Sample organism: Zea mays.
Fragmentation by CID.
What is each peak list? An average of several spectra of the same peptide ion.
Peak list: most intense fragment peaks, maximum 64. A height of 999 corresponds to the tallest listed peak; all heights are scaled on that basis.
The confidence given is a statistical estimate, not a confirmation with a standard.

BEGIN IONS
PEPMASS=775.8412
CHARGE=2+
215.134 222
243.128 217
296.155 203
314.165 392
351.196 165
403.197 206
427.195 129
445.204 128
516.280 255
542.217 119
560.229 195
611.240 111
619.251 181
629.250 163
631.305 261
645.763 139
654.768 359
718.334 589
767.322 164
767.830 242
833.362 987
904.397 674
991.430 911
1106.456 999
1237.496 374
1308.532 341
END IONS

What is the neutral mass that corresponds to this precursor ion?
Taking the proton mass 1.00728 off the m/z and then multiplying by 2 gives 1549.668 Da.

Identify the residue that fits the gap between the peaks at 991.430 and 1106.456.
With a residue mass of 115.027, aspartate (D) matches the gap of 115.026.

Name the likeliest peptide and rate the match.
EIAMDSADSDLNNR
Confidence: 0.99

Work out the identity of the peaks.
215.134	a2
243.128	b2
296.155	b3-H2O
314.165	b3
403.197	y3
427.195	b4-H2O
445.204	b4
516.280	y4
542.217	b5-H2O
560.229	b5
619.251	y11++
629.250	b6-H2O
631.305	y5
645.763	y12-H2O++
654.768	y12++
718.334	y6
767.322	parent-NH3++
767.830	parent-NH3++ iso1
833.362	y7
904.397	y8
991.430	y9
1106.456	y10
1237.496	y11
1308.532	y12

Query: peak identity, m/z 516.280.
The peak at m/z 516.280 is the ion y4, which here means the last 4 residues (LNNR), charge 1+.